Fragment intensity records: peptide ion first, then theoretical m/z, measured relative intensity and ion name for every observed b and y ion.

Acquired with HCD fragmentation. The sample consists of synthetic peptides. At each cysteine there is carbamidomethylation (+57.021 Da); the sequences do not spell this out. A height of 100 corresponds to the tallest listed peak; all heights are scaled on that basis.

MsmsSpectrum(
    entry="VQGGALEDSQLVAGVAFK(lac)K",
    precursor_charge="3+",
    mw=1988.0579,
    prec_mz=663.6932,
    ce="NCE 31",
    m_z=[147.113, 228.134, 285.156, 332.705, 347.229, 361.216, 396.734, 413.214, 494.297, 526.298, 565.334, 655.341, 721.424, 770.368, 792.461, 852.962, 857.400, 881.473, 891.530, 985.458, 1004.614, 1098.543, 1132.672, 1197.611, 1219.704, 1268.648, 1325.670, 1334.731, 1424.738, 1495.775],
    int=[22, 45, 8, 5, 50, 5, 2, 11, 38, 27, 45, 28, 95, 15, 100, 1, 7, 1, 53, 39, 21, 24, 1, 1, 1, 1, 2, 1, 1, 1],
    label=["y1", "b2", "b3", "y5(2+)", "y2", "y6(2+)", "y7(2+)", "b5", "y3", "b6", "y4", "b7", "y6", "b8", "y7", "y16(2+)", "b9", "y17(2+)", "y8", "b10", "y9", "b11", "y10", "b12", "y11", "b13", "b14", "y12", "b15", "b16"]
)

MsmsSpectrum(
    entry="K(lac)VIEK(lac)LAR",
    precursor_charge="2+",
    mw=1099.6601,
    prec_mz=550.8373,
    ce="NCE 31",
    m_z=[175.119, 246.156, 300.192, 359.240, 413.276, 428.263, 559.356, 688.399, 742.435, 801.483, 855.519, 900.551, 926.556],
    int=[41, 7, 25, 5, 6, 1, 17, 27, 1, 100, 1, 18, 1],
    label=["y1", "y2", "b2", "y3", "b3", "b6(2+)", "y4", "y5", "b5", "y6", "b6", "y7", "b7"]
)

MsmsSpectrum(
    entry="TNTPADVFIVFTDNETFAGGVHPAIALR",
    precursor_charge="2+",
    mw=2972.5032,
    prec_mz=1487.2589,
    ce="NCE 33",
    m_z=[175.119, 216.098, 288.203, 317.146, 359.240, 472.324, 485.235, 543.361, 600.262, 640.414, 699.331, 777.473, 846.399, 933.563, 959.483, 990.584, 1061.621, 1208.690, 1309.738, 1438.780, 1552.823, 1667.850, 1768.898, 1915.966],
    int=[21, 26, 5, 17, 17, 8, 6, 6, 4, 100, 11, 33, 8, 11, 5, 29, 22, 14, 23, 6, 25, 12, 13, 19],
    label=["y1", "b2", "y2", "b3", "y3", "y4", "b5", "y5", "b6", "y6", "b7", "y7", "b8", "y9", "b9", "y10", "y11", "y12", "y13", "y14", "y15", "y16", "y17", "y18"]
)

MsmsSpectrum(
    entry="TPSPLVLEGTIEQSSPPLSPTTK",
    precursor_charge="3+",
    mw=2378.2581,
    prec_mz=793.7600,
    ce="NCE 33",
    m_z=[147.113, 199.108, 248.160, 286.140, 372.219, 383.193, 420.745, 446.261, 464.261, 496.277, 533.293, 595.345, 646.377, 708.429, 743.430, 837.472, 840.483, 894.493, 927.515, 995.541, 1014.547, 1108.625, 1142.605, 1237.667, 1271.648],
    int=[7, 6, 6, 4, 8, 5, 37, 29, 1, 7, 15, 16, 4, 11, 31, 10, 100, 8, 22, 16, 19, 8, 5, 6, 4],
    label=["y1", "b2", "y2", "b3", "y7(2+)", "b4", "y8(2+)", "y4", "y9(2+)", "b5", "y5", "b6", "y6", "b7", "y7", "b8", "y8", "b9", "y9", "b10", "y10", "b11", "y11", "b12", "y12"]
)

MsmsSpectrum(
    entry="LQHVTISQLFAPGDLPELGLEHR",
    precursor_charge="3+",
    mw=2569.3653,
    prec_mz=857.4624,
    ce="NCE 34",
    m_z=[175.119, 242.150, 290.166, 312.178, 362.709, 379.209, 390.224, 427.230, 441.220, 454.253, 475.756, 478.277, 510.795, 532.298, 554.305, 579.325, 611.326, 666.849, 692.409, 702.367, 724.410, 779.441, 853.453, 907.500, 950.505, 1020.584, 1063.589, 1065.583, 1167.652, 1178.616, 1235.638, 1238.689, 1332.691, 1403.728, 1550.796, 1663.880],
    int=[11, 9, 1, 18, 1, 15, 2, 2, 4, 6, 13, 12, 5, 4, 2, 11, 20, 19, 13, 6, 16, 11, 8, 22, 100, 27, 26, 4, 9, 8, 13, 14, 79, 16, 6, 1],
    label=["y1", "b2", "b5(2+)", "y2", "y6(2+)", "b3", "b7(2+)", "y7(2+)", "y3", "b8(2+)", "y8(2+)", "b4", "b9(2+)", "y9(2+)", "y4", "b5", "y5", "y12(2+)", "b6", "y13(2+)", "y6", "b7", "y7", "b8", "y8", "b9", "y9", "b20(2+)", "b10", "y10", "y11", "b11", "y12", "y13", "y14", "y15"]
)